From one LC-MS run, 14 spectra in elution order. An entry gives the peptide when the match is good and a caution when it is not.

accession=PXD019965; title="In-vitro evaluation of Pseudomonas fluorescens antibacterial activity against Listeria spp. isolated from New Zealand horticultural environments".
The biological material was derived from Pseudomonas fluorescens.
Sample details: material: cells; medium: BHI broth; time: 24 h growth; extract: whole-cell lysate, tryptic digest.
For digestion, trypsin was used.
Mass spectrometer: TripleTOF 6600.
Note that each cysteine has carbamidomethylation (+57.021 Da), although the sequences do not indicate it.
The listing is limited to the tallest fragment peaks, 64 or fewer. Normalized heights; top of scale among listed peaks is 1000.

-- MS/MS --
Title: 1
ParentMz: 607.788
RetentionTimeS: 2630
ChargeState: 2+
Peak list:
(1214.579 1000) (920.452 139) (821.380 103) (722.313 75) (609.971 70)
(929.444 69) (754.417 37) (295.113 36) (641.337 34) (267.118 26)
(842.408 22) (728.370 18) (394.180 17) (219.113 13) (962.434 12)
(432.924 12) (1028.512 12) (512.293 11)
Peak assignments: {"y6": 722.313, "y7": 821.380, "y8": 920.452, "b2": 295.113, "b3": 394.180, "a2": 267.118}
Likeliest peptide: YMVVTCAENK
Confidence: 90%
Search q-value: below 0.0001
From protein: Quaternary amine transport ATP-binding protein (osmV, A0A5E6SBA1)
Residues: 284-293
Organism: Pseudomonas fluorescens
Stretches of unproven order: Y1-M2, T5-K10

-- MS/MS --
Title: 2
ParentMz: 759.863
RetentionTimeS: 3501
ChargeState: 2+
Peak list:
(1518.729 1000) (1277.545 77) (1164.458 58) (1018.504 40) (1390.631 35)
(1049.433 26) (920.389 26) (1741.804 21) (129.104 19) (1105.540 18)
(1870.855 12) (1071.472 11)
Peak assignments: {"y7": 920.389, "y8": 1049.433, "y9": 1164.458, "y10": 1277.545, "y11": 1390.631, "parent": 1518.729}
Likeliest peptide: KLLDECSFSYTR
Confidence: 90%
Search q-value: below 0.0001
Stretches of unproven order: C6-R12

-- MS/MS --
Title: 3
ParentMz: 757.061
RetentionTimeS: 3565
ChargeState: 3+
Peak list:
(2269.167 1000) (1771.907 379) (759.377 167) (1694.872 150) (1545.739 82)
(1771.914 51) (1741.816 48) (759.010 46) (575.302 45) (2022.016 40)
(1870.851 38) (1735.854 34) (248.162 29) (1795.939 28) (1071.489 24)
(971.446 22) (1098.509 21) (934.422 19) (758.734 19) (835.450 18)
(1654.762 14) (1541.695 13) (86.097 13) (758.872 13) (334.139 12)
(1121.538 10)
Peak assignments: {"y2": 248.162, "y5": 575.302, "b10": 1098.509, "b15": 1694.872, "b16": 1795.939, "b18": 2022.016, "parent": 2269.167, "immonium L/I": 86.097}
Likeliest peptide: ETSRPAPTEELRLVDTPETK
Confidence: 60%
Next best: something unlisted (40%)

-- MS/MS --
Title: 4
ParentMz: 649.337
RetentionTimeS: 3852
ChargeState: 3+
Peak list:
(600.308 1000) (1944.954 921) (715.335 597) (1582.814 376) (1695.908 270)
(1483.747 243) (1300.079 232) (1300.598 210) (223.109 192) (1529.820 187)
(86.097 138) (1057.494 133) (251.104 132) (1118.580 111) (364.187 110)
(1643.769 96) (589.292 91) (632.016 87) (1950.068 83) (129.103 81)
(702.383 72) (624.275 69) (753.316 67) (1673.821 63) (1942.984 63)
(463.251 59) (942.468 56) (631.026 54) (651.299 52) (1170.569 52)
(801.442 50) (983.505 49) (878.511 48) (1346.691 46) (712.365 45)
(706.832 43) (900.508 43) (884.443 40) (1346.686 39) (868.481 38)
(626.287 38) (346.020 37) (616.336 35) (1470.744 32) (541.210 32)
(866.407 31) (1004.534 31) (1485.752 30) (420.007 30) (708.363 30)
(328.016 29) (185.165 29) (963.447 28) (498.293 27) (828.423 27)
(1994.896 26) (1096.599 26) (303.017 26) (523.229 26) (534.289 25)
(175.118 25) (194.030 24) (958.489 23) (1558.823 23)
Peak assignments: {"y1": 175.118, "y5": 600.308, "y6": 715.335, "y7": 828.423, "y8": 942.468, "y9": 1057.494, "y10": 1170.569, "y13": 1483.747, "y14": 1582.814, "y15": 1695.908, "b2": 251.104, "b3": 364.187, "b4": 463.251, "b5": 534.289, "b9": 1004.534, "b10": 1118.580, "b11(2+)": 616.336, "b12": 1346.691, "a2": 223.109, "immonium L/I": 86.097}
Likeliest peptide: SYLVANKIDNIDPEQAR
Confidence: 99%
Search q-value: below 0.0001
From protein: GTPase Der (der, C3K1L0)
Residues: 117-133
Organism: Pseudomonas fluorescens
Stretches of unproven order: S1-Y2, N6-K7, P13-A16

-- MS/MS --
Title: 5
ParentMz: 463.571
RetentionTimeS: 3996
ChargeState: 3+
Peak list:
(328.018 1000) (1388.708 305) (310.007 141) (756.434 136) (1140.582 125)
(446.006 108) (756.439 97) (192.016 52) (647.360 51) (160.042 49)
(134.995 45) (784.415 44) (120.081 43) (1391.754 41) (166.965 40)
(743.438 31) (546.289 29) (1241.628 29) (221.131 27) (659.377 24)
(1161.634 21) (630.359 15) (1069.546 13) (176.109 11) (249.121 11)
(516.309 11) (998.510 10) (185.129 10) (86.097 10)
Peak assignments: {"y4": 516.309, "y5": 647.360, "y6": 784.415, "y8": 998.510, "y9": 1069.546, "y10": 1140.582, "y11": 1241.628, "b2": 249.121, "a2": 221.131, "immonium L/I": 86.097, "immonium F": 120.081}
Likeliest peptide: FTAADVHMEVLR
Confidence: 90%
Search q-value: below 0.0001
From protein: Methionine import ATP-binding protein MetN 1 (metN1, Q3KK97)
Residues: 324-335
Organism: Pseudomonas fluorescens
Stretches of unproven order: D5-V6, E9-R12

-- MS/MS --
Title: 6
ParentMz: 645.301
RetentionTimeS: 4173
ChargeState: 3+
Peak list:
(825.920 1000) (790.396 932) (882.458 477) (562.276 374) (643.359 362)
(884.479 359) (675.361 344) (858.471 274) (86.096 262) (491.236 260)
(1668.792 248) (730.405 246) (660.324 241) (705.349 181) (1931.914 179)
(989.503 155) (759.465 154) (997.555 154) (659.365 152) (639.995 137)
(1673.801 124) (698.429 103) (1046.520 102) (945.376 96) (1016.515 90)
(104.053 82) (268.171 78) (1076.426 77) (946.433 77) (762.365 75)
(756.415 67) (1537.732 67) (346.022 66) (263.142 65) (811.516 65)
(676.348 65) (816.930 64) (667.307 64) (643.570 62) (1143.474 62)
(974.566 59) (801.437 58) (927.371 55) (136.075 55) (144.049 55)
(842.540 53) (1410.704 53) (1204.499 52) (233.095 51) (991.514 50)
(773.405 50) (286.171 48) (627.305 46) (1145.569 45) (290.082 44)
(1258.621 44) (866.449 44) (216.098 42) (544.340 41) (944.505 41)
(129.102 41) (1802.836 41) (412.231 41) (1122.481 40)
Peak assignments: {"y5": 544.340, "y6": 659.365, "y7": 730.405, "y8": 801.437, "y9": 858.471, "y10": 989.503, "y16": 1673.801, "y17": 1802.836, "b8": 945.376, "b9": 1076.426, "b11": 1204.499, "y1-18": 129.102, "b8-18": 927.371, "a2": 233.095, "immonium L/I": 86.096, "immonium M": 104.053}
Likeliest peptide: MEETMHSVMGAADLVNAK
Confidence: 90%
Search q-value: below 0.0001
Stretches of unproven order: E3-V8, L14-K18

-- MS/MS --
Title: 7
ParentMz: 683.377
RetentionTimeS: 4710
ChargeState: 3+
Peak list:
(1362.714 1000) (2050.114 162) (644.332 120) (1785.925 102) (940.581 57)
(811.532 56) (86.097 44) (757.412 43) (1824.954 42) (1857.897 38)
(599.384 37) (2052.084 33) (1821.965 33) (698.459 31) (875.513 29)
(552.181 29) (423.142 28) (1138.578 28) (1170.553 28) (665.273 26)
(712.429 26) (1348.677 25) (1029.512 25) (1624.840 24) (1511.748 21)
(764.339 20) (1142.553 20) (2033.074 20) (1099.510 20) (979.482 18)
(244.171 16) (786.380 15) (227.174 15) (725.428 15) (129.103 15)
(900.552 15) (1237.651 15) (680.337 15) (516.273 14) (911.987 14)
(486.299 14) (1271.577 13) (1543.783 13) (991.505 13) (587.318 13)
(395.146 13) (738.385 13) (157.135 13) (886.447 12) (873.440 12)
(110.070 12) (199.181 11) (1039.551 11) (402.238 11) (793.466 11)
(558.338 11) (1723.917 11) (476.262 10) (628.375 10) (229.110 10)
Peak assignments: {"y6": 793.466, "y9": 1138.578, "y10": 1237.651, "b2": 227.174, "y1-18": 129.103, "a2": 199.181, "immonium L/I": 86.097, "immonium H": 110.070}
Likeliest peptide: IIKNNEVVDETWHLLPK
Confidence: 90%
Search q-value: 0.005
Stretches of unproven order: K3-V7, D9-T11, W12-K17

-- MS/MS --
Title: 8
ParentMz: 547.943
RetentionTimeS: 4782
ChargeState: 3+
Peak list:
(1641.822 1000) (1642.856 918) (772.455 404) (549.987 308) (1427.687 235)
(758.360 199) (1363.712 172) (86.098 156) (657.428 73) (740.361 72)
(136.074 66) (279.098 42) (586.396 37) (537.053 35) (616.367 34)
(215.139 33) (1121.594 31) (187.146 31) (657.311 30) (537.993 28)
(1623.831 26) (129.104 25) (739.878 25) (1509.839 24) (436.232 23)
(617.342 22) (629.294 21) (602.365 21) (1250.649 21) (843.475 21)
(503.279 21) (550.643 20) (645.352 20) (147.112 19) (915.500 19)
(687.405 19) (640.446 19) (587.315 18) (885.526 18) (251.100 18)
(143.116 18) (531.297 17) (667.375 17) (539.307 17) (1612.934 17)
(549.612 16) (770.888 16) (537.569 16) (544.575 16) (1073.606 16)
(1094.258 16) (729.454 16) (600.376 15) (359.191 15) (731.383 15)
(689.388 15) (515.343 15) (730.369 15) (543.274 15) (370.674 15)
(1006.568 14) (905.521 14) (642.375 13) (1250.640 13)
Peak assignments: {"y1": 147.112, "y8": 905.521, "y9": 1006.568, "y10": 1121.594, "y11": 1250.640, "y12": 1363.712, "y13(2+)": 739.878, "b2": 279.098, "y1-18": 129.104, "a2": 251.100, "parent": 1641.822, "immonium L/I": 86.098, "immonium Y": 136.074}
Likeliest peptide: YDIEDTGGIDRLFK
Confidence: 90%
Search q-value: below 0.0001
Stretches of unproven order: G7-F13

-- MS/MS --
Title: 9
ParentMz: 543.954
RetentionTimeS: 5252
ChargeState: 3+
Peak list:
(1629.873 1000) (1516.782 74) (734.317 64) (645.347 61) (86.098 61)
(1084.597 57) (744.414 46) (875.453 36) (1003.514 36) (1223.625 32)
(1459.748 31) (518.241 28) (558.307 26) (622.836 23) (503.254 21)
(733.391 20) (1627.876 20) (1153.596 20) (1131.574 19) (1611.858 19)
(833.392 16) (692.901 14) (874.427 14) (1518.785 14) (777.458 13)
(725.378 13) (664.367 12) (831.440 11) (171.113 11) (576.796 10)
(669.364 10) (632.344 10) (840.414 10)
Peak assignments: {"y4": 558.307, "y5": 645.347, "y6": 744.414, "y7": 875.453, "y8": 1003.514, "y9": 1131.574, "y10(2+)": 622.836, "y12": 1459.748, "y13": 1516.782, "b2": 171.113, "immonium L/I": 86.098}
Likeliest peptide: LGSQLQQMVSHFRV
Confidence: 99%
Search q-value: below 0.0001
Stretches of unproven order: S3-Q4, H11-V14

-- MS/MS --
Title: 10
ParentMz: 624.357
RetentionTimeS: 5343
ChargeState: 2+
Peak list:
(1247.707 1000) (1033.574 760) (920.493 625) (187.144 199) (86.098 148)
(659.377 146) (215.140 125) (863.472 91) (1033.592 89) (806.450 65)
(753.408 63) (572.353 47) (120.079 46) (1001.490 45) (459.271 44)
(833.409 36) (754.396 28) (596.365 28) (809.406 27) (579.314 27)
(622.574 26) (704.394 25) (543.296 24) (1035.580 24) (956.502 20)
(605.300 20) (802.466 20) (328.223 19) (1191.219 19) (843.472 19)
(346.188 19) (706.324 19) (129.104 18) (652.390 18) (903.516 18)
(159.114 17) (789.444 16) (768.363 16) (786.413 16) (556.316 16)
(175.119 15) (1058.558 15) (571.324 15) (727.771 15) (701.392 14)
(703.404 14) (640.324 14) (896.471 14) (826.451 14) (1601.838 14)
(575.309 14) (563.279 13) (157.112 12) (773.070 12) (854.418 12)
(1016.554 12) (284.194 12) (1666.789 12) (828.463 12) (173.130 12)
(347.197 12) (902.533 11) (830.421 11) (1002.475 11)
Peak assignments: {"y1": 175.119, "y3": 346.188, "y4": 459.271, "y5": 572.353, "y6": 659.377, "y7": 806.450, "y8": 863.472, "y9": 920.493, "y10": 1033.574, "b2": 215.140, "b3": 328.223, "b8": 789.444, "b9": 902.533, "y10-17": 1016.554, "b6-18": 571.324, "a2": 187.144, "parent": 1247.707, "internal ILG": 284.194, "immonium L/I": 86.098, "immonium F": 120.079}
Likeliest peptide: TILGGFSLLGNR
Confidence: 99%
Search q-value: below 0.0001
Stretches of unproven order: T1-I2, G10-N11

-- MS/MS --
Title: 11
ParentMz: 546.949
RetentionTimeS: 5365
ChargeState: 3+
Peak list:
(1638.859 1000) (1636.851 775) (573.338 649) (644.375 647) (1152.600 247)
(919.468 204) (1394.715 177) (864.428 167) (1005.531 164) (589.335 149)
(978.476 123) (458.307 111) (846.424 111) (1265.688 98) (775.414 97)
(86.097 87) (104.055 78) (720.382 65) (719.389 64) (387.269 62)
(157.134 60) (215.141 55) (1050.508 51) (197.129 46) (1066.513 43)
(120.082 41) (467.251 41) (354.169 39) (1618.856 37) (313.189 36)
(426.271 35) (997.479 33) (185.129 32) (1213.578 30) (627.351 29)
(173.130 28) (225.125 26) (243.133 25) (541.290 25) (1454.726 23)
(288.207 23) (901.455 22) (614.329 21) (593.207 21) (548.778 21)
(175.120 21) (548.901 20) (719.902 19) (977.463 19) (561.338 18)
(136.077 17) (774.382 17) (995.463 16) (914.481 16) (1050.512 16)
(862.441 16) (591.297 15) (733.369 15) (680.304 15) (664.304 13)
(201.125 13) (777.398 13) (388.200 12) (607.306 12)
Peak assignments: {"y1": 175.120, "y2": 288.207, "y3": 387.269, "y4": 458.307, "y5": 573.338, "y6": 644.375, "y7": 775.414, "y8": 862.441, "y9": 919.468, "y10": 1050.508, "y11": 1213.578, "y13": 1454.726, "b2": 185.129, "b3": 313.189, "b4": 426.271, "b5": 589.335, "b6": 720.382, "b7": 777.398, "b8": 864.428, "b9": 995.463, "b10": 1066.513, "y6-17": 627.351, "y9-18": 901.455, "b8-18": 846.424, "b9-18": 977.463, "a2": 157.134, "a5": 561.338, "immonium L/I": 86.097, "immonium M": 104.055, "immonium Y": 136.077}
Likeliest peptide: AIQLYMGSMADAVIR
Confidence: 99%
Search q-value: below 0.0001
From protein: Small ribosomal subunit protein uS2 (rpsB, Q3KHB2)
Residues: 209-223
Organism: Pseudomonas fluorescens
Stretches of unproven order: A1-I2

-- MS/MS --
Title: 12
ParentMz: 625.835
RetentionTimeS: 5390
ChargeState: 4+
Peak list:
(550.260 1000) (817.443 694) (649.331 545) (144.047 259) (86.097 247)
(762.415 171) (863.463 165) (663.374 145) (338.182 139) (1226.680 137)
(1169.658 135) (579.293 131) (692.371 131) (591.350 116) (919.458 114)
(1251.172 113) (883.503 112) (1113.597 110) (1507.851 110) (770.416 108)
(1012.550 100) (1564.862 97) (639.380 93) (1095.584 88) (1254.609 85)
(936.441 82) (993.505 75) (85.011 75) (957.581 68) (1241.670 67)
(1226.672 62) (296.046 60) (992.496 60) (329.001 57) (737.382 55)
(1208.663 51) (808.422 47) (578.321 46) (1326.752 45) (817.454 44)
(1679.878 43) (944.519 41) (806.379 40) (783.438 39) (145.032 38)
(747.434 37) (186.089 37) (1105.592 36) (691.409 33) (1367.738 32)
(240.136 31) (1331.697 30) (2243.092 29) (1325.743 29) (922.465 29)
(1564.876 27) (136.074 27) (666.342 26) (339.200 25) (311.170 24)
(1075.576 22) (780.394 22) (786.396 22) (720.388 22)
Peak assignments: {"y5": 591.350, "y6": 720.388, "y7": 817.443, "y11": 1169.658, "y15": 1507.851, "b2": 186.089, "b8": 780.394, "b10": 922.465, "b11": 993.505, "b15": 1331.697, "y23-18(2+)": 1113.597, "internal AAP": 240.136, "internal AAAP": 311.170, "immonium L/I": 86.097}
Likeliest peptide: ANAPVPTEAAAPVAAPAALPEPSLFK
Confidence: 90%
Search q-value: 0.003
Stretches of unproven order: A1-N2, A3-E8, P12-A15, P16-L19, P22-K26

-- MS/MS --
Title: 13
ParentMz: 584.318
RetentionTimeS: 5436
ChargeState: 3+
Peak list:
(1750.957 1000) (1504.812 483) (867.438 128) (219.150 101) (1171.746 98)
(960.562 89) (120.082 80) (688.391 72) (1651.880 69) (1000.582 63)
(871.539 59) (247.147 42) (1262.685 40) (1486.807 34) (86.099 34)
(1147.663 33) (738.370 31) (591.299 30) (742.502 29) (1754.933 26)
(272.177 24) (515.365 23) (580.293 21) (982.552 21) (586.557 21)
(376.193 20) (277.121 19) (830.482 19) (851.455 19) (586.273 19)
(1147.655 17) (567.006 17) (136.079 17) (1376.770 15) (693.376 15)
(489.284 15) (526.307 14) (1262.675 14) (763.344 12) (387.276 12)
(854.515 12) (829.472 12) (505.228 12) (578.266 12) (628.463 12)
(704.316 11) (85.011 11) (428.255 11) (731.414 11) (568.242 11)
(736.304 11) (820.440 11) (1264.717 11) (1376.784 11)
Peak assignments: {"y3": 387.276, "y4": 515.365, "y5": 628.463, "y6": 742.502, "y7": 871.539, "y8": 1000.582, "y9": 1147.655, "y10": 1262.675, "y11(2+)": 688.391, "y12": 1504.812, "y13": 1651.880, "b2": 247.147, "b3": 376.193, "b4": 489.284, "y7-17": 854.515, "y8-18": 982.552, "y12-18": 1486.807, "a2": 219.150, "parent": 1750.957, "immonium L/I": 86.099, "immonium F": 120.082}
Likeliest peptide: VFELDFEENLKLVR
Confidence: 99%
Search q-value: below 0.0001
From protein: Bifunctional polymyxin resistance protein ArnA (arnA, Q3KCC1)
Residues: 408-421
Organism: Pseudomonas fluorescens
Stretches of unproven order: L12-R14

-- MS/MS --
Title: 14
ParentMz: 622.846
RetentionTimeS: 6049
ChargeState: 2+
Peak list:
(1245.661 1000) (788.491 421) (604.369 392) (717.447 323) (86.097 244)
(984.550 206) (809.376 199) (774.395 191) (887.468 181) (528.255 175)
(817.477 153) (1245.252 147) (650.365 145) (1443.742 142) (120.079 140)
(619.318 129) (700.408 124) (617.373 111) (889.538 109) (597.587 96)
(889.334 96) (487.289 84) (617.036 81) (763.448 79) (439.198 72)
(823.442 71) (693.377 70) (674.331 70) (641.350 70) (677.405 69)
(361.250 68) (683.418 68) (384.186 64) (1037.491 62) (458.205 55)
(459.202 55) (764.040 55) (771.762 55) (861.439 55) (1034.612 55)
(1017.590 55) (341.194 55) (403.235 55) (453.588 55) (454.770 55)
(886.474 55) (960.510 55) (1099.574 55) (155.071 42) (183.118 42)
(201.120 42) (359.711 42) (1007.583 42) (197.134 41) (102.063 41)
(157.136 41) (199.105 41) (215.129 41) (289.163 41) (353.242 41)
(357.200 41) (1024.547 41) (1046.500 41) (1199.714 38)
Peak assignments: {"y3": 361.250, "y6": 604.369, "y7": 717.447, "y8": 788.491, "y9": 889.538, "b5": 528.255, "b4-18": 439.198, "immonium L/I": 86.097}
Likeliest peptide: [Gln->pyro-Glu]-QMLTALSGVLTK
Confidence: 90%
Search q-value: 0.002
Stretches of unproven order: Q1-L3, S7-V9, L10-K12